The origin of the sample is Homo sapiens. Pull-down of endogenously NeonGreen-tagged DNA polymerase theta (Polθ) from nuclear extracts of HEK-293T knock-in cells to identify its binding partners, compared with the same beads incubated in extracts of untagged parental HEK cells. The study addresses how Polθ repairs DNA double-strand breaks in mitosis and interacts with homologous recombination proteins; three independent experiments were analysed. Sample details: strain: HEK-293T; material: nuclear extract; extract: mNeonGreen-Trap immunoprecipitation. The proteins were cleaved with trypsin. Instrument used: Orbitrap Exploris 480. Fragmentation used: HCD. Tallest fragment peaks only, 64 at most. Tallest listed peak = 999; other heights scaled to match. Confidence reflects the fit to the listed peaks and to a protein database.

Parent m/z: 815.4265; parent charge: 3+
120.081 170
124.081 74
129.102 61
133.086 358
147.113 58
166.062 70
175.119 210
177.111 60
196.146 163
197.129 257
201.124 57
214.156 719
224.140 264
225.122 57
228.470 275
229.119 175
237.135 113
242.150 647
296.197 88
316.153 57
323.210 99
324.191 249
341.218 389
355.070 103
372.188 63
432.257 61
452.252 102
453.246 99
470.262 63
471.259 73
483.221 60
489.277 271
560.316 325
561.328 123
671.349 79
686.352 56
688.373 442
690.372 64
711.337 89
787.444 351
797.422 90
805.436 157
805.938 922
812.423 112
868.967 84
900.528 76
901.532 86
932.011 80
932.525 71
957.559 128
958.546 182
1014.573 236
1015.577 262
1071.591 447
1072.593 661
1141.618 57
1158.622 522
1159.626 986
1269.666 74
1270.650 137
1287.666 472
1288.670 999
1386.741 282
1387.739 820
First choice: QQLASLVGTM(+15.99)LAYSLTYRQER (low, 50%); or NADGTIKYVHMQLVAQATATRR (very low, 15%); or QLQASLVGTM(+15.99)LAYSLTYRQER (very low, 10%); or something unlisted (very low, 25%)
Observed mass: 2443.258 Da
Fragment annotation (first sequence): 175.119 (y1) | 1158.622 (b11)